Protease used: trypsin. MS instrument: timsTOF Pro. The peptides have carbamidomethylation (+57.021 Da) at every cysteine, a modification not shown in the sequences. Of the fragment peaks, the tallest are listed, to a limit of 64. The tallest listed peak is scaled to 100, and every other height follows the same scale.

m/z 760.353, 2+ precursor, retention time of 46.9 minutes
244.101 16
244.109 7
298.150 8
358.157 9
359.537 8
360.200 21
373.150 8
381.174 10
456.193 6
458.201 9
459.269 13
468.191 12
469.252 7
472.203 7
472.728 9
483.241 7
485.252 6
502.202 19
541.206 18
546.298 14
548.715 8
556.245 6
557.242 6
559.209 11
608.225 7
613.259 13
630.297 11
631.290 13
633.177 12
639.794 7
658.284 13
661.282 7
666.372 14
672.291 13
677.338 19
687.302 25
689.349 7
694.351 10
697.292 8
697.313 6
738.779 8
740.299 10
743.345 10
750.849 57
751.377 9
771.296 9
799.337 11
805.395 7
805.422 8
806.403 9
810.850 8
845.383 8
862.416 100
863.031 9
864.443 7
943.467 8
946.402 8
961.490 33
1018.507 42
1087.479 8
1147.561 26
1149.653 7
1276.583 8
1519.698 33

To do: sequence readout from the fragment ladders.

A precursor at m/z 760.353 with charge 2+ means a neutral mass of 1518.691 Da.

y ladder as read from the C-terminus, with water plus a proton (19.018) as the base:
y ion 360.200: +341.182 = a gap that this step does not resolve
y ion 459.269: +99.069 = V
y ion 546.298: +87.029 = S
y ion 677.338: +131.040 = M
y ion 805.395: +128.057 = Q
y ion 862.416: +57.021 = G
y ion 961.490: +99.074 = V
y ion 1018.507: +57.017 = G
y ion 1147.561: +129.054 = E
Intact peptide (MH+) less the final y ion: 372.14 = a gap that this step does not resolve

Reading from the N-terminal end, the b series starts at a proton (1.007):
b2 244.109: +243.102 = maybe D + Q, or E + N, or G + W; order not shown
b3 373.150: +129.041 = E
b4 502.202: +129.052 = E
b5 559.209: +57.007 = G
b6 658.284: +99.075 = V

Together the steps give {243.102}EEGVGQMSV{341.182}, with each open stretch written as its mass.

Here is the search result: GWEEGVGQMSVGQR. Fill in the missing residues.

Gap 243.102 -> GW (243.101)
Gap 341.182 -> GQR (341.181)
Its calculated mass is 1518.689 Da, and the precursor gives 1518.691.

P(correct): 99%
What each peak is: 360.200 (y3); 459.269 (y4); 546.298 (y5); 677.338 (y6); 805.395 (y7); 862.416 (y8); 961.490 (y9); 1018.507 (y10); 1147.561 (y11); 1276.583 (y12); 244.109 (b2); 373.150 (b3); 502.202 (b4); 559.209 (b5); 658.284 (b6); 845.383 (y8-17); 943.467 (y9-18); 472.728 (y9-17^2); 630.297 (y12-17^2); 541.206 (b5-18); 697.292 (b7-18); 1519.698 (precursor)